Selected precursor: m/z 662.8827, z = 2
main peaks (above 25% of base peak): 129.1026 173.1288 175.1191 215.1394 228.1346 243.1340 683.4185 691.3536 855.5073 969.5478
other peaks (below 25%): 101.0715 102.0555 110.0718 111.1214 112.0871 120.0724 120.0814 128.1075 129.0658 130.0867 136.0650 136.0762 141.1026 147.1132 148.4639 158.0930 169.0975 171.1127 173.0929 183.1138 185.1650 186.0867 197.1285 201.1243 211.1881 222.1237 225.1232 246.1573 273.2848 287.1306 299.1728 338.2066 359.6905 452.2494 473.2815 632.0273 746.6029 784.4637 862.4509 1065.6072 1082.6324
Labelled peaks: 215.1394: a2, 683.4185: y6, 243.1340: b2, 969.5478: y9, 175.1191: y1, 228.1346: int. LN, 855.5073: y8, 784.4637: y7, 338.2066: b3-H2O, 102.0555: a1, 299.1728: int. LNA, 225.1232: b2-H2O, 101.0715: Imm-Q, 1082.6324: y10, 158.0930: y1-NH3, 452.2494: b4-H2O, 473.2815: y4, 1065.6072: y10-NH3, 171.1127: int. VA, 173.0929: int. AT, 186.0867: int. NA, 112.0871: Imm-R-NH3, 246.1573: y2
Possible peptides: {"ELLNATPIQVAR": "secure"}
Mods: none | Theoretical neutral mass: 1323.7510 Da | Error: -0.2 ppm | Share of listed intensity explained: 61% | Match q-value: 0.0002

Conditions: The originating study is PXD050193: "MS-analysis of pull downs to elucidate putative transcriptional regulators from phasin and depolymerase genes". The sample was taken from Cupriavidus necator H16. The sample: strain: Re2058/pCB113 (derived from H16); material: promoter pull-down eluate from crude protein extract; medium: mineral salts medium with canola oil and urea; treatment: promoter DNA pull-down. The digesting enzyme was trypsin. Which instrument? Q Exactive HF. Fragment peaks have been charge-reduced to 1+ wherever their charge could be determined.